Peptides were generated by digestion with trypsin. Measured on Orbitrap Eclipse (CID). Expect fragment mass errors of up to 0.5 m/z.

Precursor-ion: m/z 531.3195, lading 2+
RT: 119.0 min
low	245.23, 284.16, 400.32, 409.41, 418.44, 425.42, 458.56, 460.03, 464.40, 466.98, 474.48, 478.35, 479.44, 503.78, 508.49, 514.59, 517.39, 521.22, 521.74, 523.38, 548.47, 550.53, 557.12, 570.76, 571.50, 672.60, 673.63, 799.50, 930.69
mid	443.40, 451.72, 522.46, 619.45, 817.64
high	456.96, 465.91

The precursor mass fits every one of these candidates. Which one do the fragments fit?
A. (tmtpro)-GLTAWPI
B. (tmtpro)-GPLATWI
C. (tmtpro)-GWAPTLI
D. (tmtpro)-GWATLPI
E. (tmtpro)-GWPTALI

Best fit: C

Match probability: 95%
Peak annotations: {"245.23": "y2", "443.40": "y4", "514.59": "y5", "548.47": "b2", "619.45": "b3", "817.64": "b5", "930.69": "b6", "799.50": "b5-H2O", "522.46": "precursor-H2O²⁺"}